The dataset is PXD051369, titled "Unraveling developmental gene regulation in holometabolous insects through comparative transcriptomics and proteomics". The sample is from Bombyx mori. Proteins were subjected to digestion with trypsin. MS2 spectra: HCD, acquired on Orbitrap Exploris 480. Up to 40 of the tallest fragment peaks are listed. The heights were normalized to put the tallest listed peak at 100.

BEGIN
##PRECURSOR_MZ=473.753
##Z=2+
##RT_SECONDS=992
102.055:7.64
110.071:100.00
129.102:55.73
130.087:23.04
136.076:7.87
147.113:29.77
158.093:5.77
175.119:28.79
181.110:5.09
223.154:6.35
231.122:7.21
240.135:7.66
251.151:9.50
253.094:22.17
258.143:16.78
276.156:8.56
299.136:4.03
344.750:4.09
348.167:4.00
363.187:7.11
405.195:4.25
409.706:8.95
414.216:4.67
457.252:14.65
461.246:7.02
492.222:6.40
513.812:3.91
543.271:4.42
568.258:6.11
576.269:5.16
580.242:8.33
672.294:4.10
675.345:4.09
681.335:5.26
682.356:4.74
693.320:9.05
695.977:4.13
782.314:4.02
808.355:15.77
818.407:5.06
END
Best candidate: KHLYEEK
Certainty: 99%
Formula: C43H67N11O13
Theoretical neutral mass: 945.4920 Da
Explained intensity: 61%
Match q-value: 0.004
Observed mass: 945.491 Da
Residues the ladder does not order: none
Fragment assignments: 147.113 = y1+, 276.156 = y2+, 405.195 = y3+, 568.258 = y4+, 681.335 = y5+, 818.407 = y6+, 409.706 = y6++, 129.102 = y1-H2O+, 130.087 = y1-NH3+, 258.143 = y2-H2O+, 223.154 = HL-CO internal, 251.151 = HL internal, 414.216 = HLY internal, 102.055 = Imm-E, 110.071 = Imm-H, 136.076 = Imm-Y